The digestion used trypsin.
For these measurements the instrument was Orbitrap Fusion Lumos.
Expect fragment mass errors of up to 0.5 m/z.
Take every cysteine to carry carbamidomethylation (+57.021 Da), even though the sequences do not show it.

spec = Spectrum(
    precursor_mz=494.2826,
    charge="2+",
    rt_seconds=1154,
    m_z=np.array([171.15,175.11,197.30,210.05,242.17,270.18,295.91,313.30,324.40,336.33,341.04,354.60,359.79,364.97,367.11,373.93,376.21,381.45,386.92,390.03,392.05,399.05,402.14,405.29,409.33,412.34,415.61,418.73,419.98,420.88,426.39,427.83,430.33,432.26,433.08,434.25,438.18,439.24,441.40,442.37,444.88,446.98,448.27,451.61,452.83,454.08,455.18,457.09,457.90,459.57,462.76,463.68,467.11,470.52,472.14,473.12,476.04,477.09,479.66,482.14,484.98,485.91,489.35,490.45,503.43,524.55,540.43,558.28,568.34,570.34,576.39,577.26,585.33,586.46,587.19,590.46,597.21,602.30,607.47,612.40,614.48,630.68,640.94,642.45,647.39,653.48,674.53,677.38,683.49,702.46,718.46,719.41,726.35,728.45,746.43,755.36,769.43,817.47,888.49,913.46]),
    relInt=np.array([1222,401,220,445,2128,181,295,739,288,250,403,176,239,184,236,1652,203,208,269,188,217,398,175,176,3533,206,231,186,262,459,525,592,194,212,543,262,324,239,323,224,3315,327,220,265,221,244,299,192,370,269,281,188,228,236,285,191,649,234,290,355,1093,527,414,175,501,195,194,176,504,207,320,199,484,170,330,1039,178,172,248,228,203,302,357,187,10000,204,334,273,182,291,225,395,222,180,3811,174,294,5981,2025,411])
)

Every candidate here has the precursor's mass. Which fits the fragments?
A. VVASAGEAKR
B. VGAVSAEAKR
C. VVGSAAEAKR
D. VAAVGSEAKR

Answer: D

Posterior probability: 99%
Peak assignments:
mz,ion
175.11,y1
503.43,y4
590.46,y5
647.39,y6
746.43,y7
373.93,y7++
817.47,y8
409.33,y8++
888.49,y9
444.88,y9++
171.15,b2
242.17,b3
313.30,a4
484.98,parent-H2O++